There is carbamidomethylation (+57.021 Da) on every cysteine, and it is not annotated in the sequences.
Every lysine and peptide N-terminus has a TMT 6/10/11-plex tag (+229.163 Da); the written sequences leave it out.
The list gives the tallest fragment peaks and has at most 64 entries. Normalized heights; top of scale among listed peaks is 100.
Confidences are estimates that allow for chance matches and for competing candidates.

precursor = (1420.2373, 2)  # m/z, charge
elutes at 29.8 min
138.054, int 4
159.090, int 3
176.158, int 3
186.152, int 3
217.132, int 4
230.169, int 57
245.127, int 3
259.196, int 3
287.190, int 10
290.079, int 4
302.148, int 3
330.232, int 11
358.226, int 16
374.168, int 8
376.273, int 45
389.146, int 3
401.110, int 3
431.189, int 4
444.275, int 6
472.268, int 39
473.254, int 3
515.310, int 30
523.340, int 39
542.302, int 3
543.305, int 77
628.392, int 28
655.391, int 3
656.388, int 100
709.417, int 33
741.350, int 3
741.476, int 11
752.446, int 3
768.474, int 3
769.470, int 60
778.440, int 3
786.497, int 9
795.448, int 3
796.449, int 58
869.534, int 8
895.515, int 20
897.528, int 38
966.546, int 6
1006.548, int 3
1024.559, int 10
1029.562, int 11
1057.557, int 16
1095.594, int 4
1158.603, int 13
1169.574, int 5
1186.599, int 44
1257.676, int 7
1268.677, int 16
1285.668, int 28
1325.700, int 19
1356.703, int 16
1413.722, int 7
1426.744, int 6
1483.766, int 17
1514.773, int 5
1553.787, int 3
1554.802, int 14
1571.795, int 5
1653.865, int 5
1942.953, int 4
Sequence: GANALLQCEVAGTGPFEVSWFK [0.99]
Modifications: only the fixed ones | Elemental formula: C124[13C]8H201N29[15N]2O36S | Backbone bonds with an ion: 20 of 21 | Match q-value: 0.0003 | Precursor neutral mass: 2838.460 Da | Order taken from the database: P15-F16
Fragment matches: imm. W = 159.090 | int. PF-28 = 217.132 | whole tag = 230.169 | int. PF = 245.127 | a1 = 259.196 | b1 = 287.190 | int. CE = 290.079 | int. GPF = 302.148 | a2 = 330.232 | b2 = 358.226 | int. PFE = 374.168 | y1 = 376.273 | int. CEV = 389.146 | int. GPFE = 431.189 | a3 = 444.275 | b3 = 472.268 | a4 = 515.310 | y2 = 523.340 | b4 = 543.305 | a5 = 628.392 | b5 = 656.388 | y3 = 709.417 | a6 = 741.476 | b6-17 = 752.446 | b6 = 769.470 | y4-18 = 778.440 | y4 = 796.449 | a7 = 869.534 | y5 = 895.515 | b7 = 897.528 | y6-18 = 1006.548 | y6 = 1024.559 | a8 = 1029.562 | b8 = 1057.557 | a9 = 1158.603 | b9-17 = 1169.574 | b9 = 1186.599 | a10 = 1257.676 | y8 = 1268.677 | b10 = 1285.668 | y9 = 1325.700 | b11 = 1356.703 | b12 = 1413.722 | y10 = 1426.744 | y11 = 1483.766 | b13 = 1514.773 | b14-18 = 1553.787 | y12 = 1554.802 | b14 = 1571.795 | y13 = 1653.865 | y15 = 1942.953

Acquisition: The protease here was trypsin. The spectra were recorded with HCD fragmentation.